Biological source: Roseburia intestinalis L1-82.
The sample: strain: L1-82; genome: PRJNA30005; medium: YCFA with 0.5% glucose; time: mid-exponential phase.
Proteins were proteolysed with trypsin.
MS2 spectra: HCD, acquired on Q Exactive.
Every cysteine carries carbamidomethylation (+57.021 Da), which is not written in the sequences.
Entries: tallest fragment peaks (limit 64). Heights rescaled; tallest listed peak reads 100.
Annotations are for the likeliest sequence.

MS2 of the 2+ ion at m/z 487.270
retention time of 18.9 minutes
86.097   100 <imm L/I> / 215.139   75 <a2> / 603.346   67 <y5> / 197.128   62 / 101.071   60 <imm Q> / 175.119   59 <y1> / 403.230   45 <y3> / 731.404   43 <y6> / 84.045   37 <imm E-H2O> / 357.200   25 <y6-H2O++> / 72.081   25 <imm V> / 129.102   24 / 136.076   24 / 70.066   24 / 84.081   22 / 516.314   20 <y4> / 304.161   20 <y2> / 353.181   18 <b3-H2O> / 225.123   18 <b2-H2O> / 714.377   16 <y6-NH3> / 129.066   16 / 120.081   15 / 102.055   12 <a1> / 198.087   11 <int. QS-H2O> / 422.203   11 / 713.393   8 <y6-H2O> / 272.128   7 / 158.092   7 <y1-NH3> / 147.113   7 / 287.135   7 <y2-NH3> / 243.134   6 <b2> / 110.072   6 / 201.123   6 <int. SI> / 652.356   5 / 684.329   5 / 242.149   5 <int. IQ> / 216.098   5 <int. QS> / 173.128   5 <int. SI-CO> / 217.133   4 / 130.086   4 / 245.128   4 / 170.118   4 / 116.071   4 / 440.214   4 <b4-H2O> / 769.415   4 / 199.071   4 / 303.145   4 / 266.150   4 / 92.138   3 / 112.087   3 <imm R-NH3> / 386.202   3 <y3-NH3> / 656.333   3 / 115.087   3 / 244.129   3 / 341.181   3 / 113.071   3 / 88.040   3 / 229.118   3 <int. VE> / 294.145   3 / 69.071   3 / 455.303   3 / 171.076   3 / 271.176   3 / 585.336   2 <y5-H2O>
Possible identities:
* EIQSIVER (0.99)
Mods: none | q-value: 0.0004 | Taxon: Roseburia intestinalis | Stretches of unproven order: E1-I2